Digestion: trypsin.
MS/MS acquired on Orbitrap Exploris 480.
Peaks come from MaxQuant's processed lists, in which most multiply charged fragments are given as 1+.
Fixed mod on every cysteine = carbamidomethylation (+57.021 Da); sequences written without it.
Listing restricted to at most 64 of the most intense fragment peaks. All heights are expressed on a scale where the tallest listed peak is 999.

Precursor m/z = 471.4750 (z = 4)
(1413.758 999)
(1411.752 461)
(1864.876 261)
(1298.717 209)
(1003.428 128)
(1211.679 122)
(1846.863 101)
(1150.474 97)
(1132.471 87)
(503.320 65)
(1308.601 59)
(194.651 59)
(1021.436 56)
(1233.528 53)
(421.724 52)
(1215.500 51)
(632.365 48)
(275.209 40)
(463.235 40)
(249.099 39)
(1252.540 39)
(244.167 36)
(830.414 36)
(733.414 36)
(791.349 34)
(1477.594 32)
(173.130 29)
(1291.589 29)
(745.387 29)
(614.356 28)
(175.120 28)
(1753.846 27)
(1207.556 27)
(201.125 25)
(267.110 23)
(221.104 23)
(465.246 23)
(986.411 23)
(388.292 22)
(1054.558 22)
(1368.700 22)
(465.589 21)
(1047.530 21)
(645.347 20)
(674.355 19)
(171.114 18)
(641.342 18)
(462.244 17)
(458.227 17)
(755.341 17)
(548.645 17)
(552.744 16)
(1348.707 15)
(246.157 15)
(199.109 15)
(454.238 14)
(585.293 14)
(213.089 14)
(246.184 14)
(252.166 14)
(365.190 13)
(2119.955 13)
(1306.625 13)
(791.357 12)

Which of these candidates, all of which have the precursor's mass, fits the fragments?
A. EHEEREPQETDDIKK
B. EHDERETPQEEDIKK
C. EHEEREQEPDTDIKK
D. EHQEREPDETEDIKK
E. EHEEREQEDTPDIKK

D
For the b and y ions, the match counts are 8 for A, 9 for B, 8 for C, 12 for D and 8 for E.

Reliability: high
Peak labels: 275.209 (y2), 388.292 (y3), 194.651 (y3++), 503.320 (y4), 252.166 (y4++), 632.365 (y5), 733.414 (y6), 1753.846 (y14), 585.293 (y14+++), 267.110 (b2), 1021.436 (b8), 1150.474 (b9), 614.356 (y5-H2O), 249.099 (b2-H2O), 791.349 (b6-H2O), 1003.428 (b8-H2O), 1132.471 (b9-H2O), 1233.528 (b10-H2O), 1477.594 (b12-H2O)